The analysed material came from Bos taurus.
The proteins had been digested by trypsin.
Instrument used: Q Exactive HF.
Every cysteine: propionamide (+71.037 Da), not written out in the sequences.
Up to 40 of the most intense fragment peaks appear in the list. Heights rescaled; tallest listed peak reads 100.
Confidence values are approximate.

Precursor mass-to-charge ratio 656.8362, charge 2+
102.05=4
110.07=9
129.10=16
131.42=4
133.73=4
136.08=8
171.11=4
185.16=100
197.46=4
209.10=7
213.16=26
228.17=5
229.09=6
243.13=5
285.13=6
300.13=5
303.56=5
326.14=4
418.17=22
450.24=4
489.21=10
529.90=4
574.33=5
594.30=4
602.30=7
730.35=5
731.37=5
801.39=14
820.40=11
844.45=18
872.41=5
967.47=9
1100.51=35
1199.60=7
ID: IVGGNAAQLAHFD
ID confidence: near certain, 99%
PTMs: none
Chemical formula: C58H89N17O18
Theoretical neutral mass: 1311.6571 Da
Mass error: +0.5 ppm
Share of listed intensity explained: 66%
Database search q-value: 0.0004
Protein: Glycerol-3-phosphate dehydrogenase [NAD(+)], cytoplasmic (GPD1, Q5EA88)
Taxon: Bos taurus
Neutral mass: 1311.658 Da
Peptide ends: one end was not made by the enzyme
Order not fixed by the main ion series: G3-N5, H11-D13
Marked peaks: 185.16 -> a2+; 1100.51 -> y11+; 213.16 -> b2+; 418.17 -> y3+; 801.39 -> y7+; 489.21 -> y4+; 110.07 -> imm(H); 602.30 -> y5+; 1199.60 -> y12+; 209.10 -> AH internal; 285.13 -> HF internal; 300.13 -> GGNA internal; 872.41 -> y8+; 730.35 -> y6+